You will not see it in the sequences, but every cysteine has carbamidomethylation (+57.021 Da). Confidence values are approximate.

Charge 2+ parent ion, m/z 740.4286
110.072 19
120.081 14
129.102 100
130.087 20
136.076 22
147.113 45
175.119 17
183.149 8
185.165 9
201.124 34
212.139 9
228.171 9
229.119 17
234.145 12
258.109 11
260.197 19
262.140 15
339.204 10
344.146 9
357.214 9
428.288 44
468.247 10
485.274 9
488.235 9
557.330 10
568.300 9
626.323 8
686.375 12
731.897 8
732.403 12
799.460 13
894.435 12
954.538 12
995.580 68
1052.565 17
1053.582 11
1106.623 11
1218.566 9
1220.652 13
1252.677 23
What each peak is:
- 147.113: y(1)+
- 260.197: y(2)+
- 428.288: y(4)+
- 557.330: y(5)+
- 686.375: y(6)+
- 799.460: y(7)+
- 995.580: y(9)+
- 1252.677: y(11)+
- 228.171: b(2)+
- 357.214: b(3)+
- 485.274: b(4)+
- 1052.565: b(9)+
- 1220.652: b(11)+
- 129.102: y(1)-H2O+
- 130.087: y(1)-NH3+
- 339.204: b(3)-H2O+
- 468.247: b(4)-NH3+
- 201.124: internal VE-CO
- 229.119: internal VE
- 258.109: internal EQ
- 568.300: internal PVIEE
Top hit: KVEQPVIEEPALK
Assignment confidence: firm
Formula: C67H114N16O21; Intensity explained: 69%; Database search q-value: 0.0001; Precursor neutral mass: 1478.843 Da

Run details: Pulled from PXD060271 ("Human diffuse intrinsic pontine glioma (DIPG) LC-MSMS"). Organism: Homo sapiens. Sample details: material: cells; extract: anti-Flag immunoprecipitation. Protein cleavage by trypsin. Instrument and fragmentation method: Q Exactive HF, HCD.